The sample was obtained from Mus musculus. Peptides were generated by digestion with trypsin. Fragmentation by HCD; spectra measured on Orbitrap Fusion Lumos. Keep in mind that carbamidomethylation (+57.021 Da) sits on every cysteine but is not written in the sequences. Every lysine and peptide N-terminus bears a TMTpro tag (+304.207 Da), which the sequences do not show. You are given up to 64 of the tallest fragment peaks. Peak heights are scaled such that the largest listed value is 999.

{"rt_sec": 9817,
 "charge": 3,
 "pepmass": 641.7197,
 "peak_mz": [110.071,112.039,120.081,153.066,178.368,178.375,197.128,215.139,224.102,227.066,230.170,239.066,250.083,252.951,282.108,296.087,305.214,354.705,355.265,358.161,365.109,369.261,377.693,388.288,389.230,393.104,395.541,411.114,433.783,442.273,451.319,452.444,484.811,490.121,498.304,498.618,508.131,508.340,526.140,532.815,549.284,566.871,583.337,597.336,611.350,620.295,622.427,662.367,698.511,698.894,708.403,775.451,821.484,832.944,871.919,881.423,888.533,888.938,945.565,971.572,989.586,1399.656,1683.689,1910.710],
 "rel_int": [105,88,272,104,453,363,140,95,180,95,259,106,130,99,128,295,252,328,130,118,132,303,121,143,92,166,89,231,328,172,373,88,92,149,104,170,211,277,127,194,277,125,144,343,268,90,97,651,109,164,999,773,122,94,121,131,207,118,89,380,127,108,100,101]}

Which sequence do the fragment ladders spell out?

The 3+ precursor at m/z 641.7197 corresponds to a neutral mass of 1922.137 Da.

The y series goes from the C-terminus, and its starting value is water plus a proton (19.018):
y1 451.319: +432.301 = K(+304.21)
y2 611.350: +160.031 = C(+57.02)
y3 708.403: +97.053 = P
y4 821.484: +113.081 = L/I
MH+ exceeds the last y ion by 1101.66, corresponding to unidentified residues

b ions, from the N-terminus, starting at a proton (1.007):
b2 549.284: +548.277 = perhaps D + E, or M(+15.99) + P, after taking off the terminal +304.21 (order unknown)
b3 662.367: +113.083 = L/I
b4 775.451: +113.084 = L/I
b5 888.533: +113.082 = L/I
b6 989.586: +101.053 = T

Given the precursor mass, the b ion at 989.586 and the y ion at 821.484 break bonds that are 113.08 apart: L/I

Combined: <548.277>LLLTLLPCK. These steps give only the mass of each gap. Each L may be isoleucine.

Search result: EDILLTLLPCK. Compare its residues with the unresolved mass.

548.277: (tmtpro)-ED, 548.277 by calculation
Peptide mass: 1922.141 Da (calculated).

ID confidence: 0.99
Labelled peaks: 708.403 y(3); 775.451 b(4); 662.367 b(3); 971.572 b(6)-H2O; 451.319 y(1); 354.705 y(3) 2+; 549.284 b(2); 611.350 y(2); 305.214 cleaved tag; 888.533 b(5); 989.586 b(6); 821.484 y(4)